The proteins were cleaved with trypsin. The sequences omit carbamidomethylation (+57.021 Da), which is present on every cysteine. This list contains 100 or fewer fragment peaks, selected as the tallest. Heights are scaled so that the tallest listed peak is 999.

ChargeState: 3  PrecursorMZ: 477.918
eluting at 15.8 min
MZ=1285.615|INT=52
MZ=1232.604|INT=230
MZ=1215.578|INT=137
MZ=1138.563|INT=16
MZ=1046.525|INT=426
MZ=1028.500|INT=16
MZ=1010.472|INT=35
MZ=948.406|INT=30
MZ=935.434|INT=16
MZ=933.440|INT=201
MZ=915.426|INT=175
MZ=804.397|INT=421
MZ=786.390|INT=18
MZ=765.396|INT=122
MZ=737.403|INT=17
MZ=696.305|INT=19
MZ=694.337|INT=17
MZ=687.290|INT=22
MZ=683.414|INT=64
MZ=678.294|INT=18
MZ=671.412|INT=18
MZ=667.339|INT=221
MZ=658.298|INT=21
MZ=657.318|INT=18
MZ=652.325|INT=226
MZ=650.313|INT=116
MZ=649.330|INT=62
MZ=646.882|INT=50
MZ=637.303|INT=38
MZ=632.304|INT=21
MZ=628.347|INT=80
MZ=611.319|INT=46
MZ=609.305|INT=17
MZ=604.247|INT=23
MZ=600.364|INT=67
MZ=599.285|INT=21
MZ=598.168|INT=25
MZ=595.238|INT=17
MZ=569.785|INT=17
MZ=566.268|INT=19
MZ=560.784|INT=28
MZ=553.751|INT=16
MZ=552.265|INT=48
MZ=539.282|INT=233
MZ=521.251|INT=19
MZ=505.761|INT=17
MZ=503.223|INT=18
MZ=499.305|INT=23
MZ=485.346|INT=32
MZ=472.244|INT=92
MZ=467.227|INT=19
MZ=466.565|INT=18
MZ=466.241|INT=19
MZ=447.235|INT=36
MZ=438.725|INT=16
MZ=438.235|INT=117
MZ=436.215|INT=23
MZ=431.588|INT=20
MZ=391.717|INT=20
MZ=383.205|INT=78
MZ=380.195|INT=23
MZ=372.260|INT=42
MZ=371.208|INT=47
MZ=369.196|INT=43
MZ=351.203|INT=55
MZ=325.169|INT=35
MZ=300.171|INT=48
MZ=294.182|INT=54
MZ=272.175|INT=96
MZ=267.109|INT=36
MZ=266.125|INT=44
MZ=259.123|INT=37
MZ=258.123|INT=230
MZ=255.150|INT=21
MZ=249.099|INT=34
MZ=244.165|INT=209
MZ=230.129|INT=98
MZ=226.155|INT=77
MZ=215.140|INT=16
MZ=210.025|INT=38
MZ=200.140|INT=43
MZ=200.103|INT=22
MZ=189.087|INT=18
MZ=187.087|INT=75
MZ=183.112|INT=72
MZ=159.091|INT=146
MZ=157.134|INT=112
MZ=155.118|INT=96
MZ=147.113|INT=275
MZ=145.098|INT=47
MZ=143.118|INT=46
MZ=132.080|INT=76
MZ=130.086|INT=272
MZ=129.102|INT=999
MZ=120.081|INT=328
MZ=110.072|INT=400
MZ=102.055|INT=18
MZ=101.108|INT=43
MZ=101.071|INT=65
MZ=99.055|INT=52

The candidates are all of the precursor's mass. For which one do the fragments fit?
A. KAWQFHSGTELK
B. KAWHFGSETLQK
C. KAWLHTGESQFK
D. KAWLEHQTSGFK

Best fit: D

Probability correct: 99%
Ion assignments: y1-H2O = 129.10 | y9 = 1046.53 | y7 = 804.40 | Imm-H = 110.07 | Imm-F = 120.08 | y1 = 147.11 | y1-NH3 = 130.09 | y5 = 539.28 | y10 = 1232.60 | internal AW = 258.12 | y11 2+ = 652.33 | y6 = 667.34 | y8 = 933.44 | y8-H2O = 915.43 | Imm-W = 159.09 | y10-NH3 = 1215.58 | b6 = 765.40 | y4 = 438.24 | y6-NH3 = 650.31 | internal AW-CO = 230.13 | internal WL-CO = 272.18 | precursor-NH3 3+ = 472.24 | b5 = 628.35 | b6 2+ = 383.21 | b2-NH3 = 183.11 | Imm-Q = 101.07 | y6-H2O = 649.33 | y3 = 351.20 | y2 = 294.18 | internal WL = 300.17 | internal AWL = 371.21 | b5-NH3 = 611.32 | internal HQ = 266.13 | a1 = 101.11 | b2 = 200.14 | b3-NH3 = 369.20 | b7 2+ = 447.24 | internal EH = 267.11 | y6-H2O 2+ = 325.17 | internal EH-H2O = 249.10 | b10-H2O 2+ = 560.78 | b4 = 499.31 | internal LEH = 380.20 | internal WLEH = 566.27 | y8 2+ = 467.23 | Imm-E = 102.06 | internal TS = 189.09 | y7-H2O = 786.39 | b10 2+ = 569.79 | b7-NH3 2+ = 438.73 | b10 = 1138.56